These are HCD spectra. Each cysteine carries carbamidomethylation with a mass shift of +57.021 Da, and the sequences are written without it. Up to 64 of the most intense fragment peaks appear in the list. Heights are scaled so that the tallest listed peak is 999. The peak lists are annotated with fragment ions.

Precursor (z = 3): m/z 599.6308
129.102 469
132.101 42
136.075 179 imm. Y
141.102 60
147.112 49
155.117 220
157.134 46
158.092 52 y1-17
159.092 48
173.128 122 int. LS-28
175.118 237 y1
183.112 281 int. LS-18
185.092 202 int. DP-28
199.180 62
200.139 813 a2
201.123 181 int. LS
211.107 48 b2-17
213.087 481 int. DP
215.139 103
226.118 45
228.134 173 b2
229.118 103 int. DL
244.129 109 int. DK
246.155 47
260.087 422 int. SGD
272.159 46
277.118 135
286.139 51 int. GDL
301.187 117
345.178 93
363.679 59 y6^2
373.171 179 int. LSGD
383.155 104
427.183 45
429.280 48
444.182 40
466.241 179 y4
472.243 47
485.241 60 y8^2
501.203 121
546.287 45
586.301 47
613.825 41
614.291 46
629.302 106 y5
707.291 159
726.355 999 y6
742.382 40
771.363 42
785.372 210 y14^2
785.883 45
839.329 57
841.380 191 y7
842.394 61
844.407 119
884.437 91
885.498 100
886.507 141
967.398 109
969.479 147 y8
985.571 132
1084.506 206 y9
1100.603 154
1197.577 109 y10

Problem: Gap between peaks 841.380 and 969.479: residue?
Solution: The peaks are 128.099 apart, matching lysine (K) with residue mass 128.095.

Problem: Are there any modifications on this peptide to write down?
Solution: No modification to report.

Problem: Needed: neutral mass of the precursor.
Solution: 1795.871 Da = 3 × (m/z − 1.00728).

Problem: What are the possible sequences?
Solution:
  NLSGDLLDKDPYSFGR, probability 99%
Probable co-eluting peptide: RGDDGIFDDNFIEER/3 at m/z 599.94, with b4 444.18, b5 501.20, y4 546.29, b6 614.29